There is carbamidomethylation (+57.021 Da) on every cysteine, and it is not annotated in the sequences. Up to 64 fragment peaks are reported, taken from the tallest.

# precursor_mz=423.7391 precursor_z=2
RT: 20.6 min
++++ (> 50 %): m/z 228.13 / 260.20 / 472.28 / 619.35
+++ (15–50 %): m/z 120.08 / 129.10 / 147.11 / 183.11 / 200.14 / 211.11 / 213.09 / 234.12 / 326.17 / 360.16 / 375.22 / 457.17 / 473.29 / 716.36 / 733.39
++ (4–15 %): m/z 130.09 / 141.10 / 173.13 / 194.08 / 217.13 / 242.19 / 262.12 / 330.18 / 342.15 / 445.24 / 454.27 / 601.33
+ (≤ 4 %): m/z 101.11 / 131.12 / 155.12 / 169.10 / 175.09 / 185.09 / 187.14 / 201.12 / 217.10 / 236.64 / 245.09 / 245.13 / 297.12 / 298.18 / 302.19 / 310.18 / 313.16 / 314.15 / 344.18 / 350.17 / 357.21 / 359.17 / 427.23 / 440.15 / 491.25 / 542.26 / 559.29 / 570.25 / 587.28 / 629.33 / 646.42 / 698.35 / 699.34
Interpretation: LNFPDLK (almost certain)
Elemental formula: C40H63N9O11
Theoretical neutral mass: 845.4647 Da
Error: -1.2 ppm
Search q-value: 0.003
From protein: Protein DIA2 (DIA2, Q08496)
Taxon: Saccharomyces cerevisiae
Precursor neutral mass: 845.464 Da
Residues the ladder does not order: none
Ions assigned:
imm(K): 101.11
imm(F): 120.08
y1-H2O+: 129.10
y1-NH3+: 130.09
y1+: 147.11
int(PD-CO): 185.09
a2+: 200.14
b2-NH3+: 211.11
int(PD): 213.09
int(FP-CO): 217.13
b2+: 228.13
int(NF-CO): 234.12
y4++: 236.64
y2-H2O+: 242.19
int(FP): 245.13
y2+: 260.20
int(NF): 262.12
y5++: 310.18
int(PDL): 326.17
y3-H2O+: 357.21
int(NFP): 359.17
int(FPD): 360.16
y3+: 375.22
y4-H2O+: 454.27
y4+: 472.28
a5+: 559.29
b5-NH3+: 570.25
b5+: 587.28
y5-H2O+: 601.33
y5+: 619.35
y6-NH3+: 716.36
y6+: 733.39

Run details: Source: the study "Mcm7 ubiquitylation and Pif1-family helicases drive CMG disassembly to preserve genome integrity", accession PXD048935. The sample originates from Saccharomyces cerevisiae. Experimental condition: strain: W303 background; material: cell extract immunoprecipitate; time: mid S-phase; extract: IgG immunoprecipitation, gel lane cut into 40 slices. The proteins underwent trypsin digestion. Data acquired on Orbitrap Exploris 480.